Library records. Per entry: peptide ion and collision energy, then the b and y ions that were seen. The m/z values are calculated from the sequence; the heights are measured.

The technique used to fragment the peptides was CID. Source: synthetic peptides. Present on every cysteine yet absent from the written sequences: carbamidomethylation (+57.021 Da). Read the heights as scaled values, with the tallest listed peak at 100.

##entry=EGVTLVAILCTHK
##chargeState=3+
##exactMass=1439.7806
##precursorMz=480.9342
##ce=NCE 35
(142.589,1%) = y2²⁺
(147.113,1%) = y1
(187.071,1%) = b2
(193.113,1%) = y3²⁺
(273.129,1%) = y4²⁺
(284.172,1%) = y2
(286.140,1%) = b3
(329.671,2%) = y5²⁺
(385.219,1%) = y3
(386.213,9%) = y6²⁺
(387.187,1%) = b4
(421.731,24%) = y7²⁺
(471.266,100%) = y8²⁺
(500.271,1%) = b5
(527.807,57%) = y9²⁺
(545.250,1%) = y4
(578.331,50%) = y10²⁺
(627.866,10%) = y11²⁺
(647.845,1%) = b12²⁺
(656.376,1%) = y12²⁺
(658.334,1%) = y5
(670.377,1%) = b7
(771.418,1%) = y6
(783.461,1%) = b8
(842.455,1%) = y7
(941.524,1%) = y8
(1054.608,1%) = y9
END

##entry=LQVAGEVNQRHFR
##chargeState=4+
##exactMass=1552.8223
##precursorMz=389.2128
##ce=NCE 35
(161.597,1%) = y2²⁺
(175.119,1%) = y1
(230.127,1%) = y3²⁺
(242.150,42%) = b2
(248.474,1%) = y5³⁺
(286.488,2%) = y6³⁺
(308.177,1%) = y4²⁺
(319.511,23%) = y7³⁺
(322.187,1%) = y2
(341.218,8%) = b3
(362.525,1%) = y8³⁺
(372.207,5%) = y5²⁺
(381.532,10%) = y9³⁺
(405.211,35%) = y10³⁺
(411.555,1%) = b11³⁺
(412.255,2%) = b4
(429.228,23%) = y6²⁺
(459.246,1%) = y3
(469.277,5%) = b5
(478.762,24%) = y7²⁺
(480.920,8%) = y12³⁺
(543.284,8%) = y8²⁺
(571.794,100%) = y9²⁺
(598.320,7%) = b6
(607.313,44%) = y10²⁺
(615.347,1%) = y4
(616.828,1%) = b11²⁺
(690.363,1%) = b12²⁺
(697.388,1%) = b7
(743.406,1%) = y5
END

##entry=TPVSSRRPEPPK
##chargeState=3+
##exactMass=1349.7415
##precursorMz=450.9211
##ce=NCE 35
(147.113,2%) = y1
(171.113,4%) = y3²⁺
(199.108,5%) = b2
(244.166,4%) = y2
(284.160,1%) = y5²⁺
(298.176,2%) = b3
(314.674,1%) = b6²⁺
(341.218,45%) = y3
(362.211,1%) = y6²⁺
(385.208,4%) = b4
(392.725,11%) = b7²⁺
(441.251,5%) = b8²⁺
(472.240,1%) = b5
(483.778,23%) = y8²⁺
(505.773,100%) = b9²⁺
(527.294,12%) = y9²⁺
(554.299,48%) = b10²⁺
(576.828,25%) = y10²⁺
(602.825,10%) = b11²⁺
(625.354,25%) = y11²⁺
(628.341,1%) = b6
(723.415,1%) = y6
(784.442,1%) = b7
(966.548,1%) = y8
(1010.538,1%) = b9
END

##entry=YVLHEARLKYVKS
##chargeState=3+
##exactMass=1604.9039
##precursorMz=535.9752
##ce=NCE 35
(234.145,2%) = y2
(257.145,1%) = b4²⁺
(263.139,10%) = b2
(333.213,1%) = y3
(357.184,1%) = b6²⁺
(376.223,1%) = b3
(435.235,2%) = b7²⁺
(482.801,11%) = y8²⁺
(491.777,1%) = b8²⁺
(496.277,4%) = y4
(513.282,2%) = b4
(547.322,6%) = y9²⁺
(555.825,9%) = b9²⁺
(615.851,28%) = y10²⁺
(624.372,1%) = y5
(637.356,3%) = b10²⁺
(642.325,7%) = b5
(672.393,100%) = y11²⁺
(686.890,13%) = b11²⁺
(713.362,1%) = b6
(721.928,8%) = y12²⁺
(737.456,1%) = y6
(750.938,8%) = b12²⁺
(893.557,1%) = y7
(964.594,1%) = y8
(982.547,1%) = b8
(1093.636,1%) = y9
(1110.642,2%) = b9
(1372.774,1%) = b11
END

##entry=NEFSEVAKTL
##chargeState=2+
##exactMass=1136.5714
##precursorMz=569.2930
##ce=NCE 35
(233.150,30%) = y2
(244.093,14%) = b2
(266.179,1%) = y5²⁺
(361.245,24%) = y3
(374.216,4%) = y7²⁺
(391.161,15%) = b3
(432.282,21%) = y4
(447.750,10%) = y8²⁺
(453.222,7%) = b8²⁺
(478.193,5%) = b4
(503.746,100%) = b9²⁺
(512.271,22%) = y9²⁺
(531.350,23%) = y5
(607.236,21%) = b5
(660.393,7%) = y6
(706.304,15%) = b6
(747.425,31%) = y7
(777.341,15%) = b7
(894.493,33%) = y8
(905.436,45%) = b8
(1006.484,32%) = b9
END

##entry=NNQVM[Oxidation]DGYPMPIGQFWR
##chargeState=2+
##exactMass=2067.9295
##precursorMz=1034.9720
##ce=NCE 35
(357.152,3%) = b3
(361.198,3%) = y2
(456.220,4%) = b4
(508.267,7%) = y3
(566.292,1%) = y9²⁺
(603.255,1%) = b5
(636.325,3%) = y4
(676.334,1%) = y11²⁺
(693.347,33%) = y5
(718.282,6%) = b6
(775.304,3%) = b7
(806.431,2%) = y6
(807.366,4%) = y13²⁺
(903.484,62%) = y7
(938.367,27%) = b8
(977.951,2%) = y16²⁺
(1034.524,1%) = y8
(1131.577,100%) = y9
(1166.460,19%) = b10
(1263.513,1%) = b11
(1294.640,10%) = y10
(1351.662,12%) = y11
(1376.597,10%) = b12
(1433.619,1%) = b13
(1466.688,5%) = y12
(1561.677,4%) = b14
(1613.724,9%) = y13
(1708.746,2%) = b15
(1712.792,3%) = y14
(1840.851,1%) = y15
(1894.825,3%) = b16
END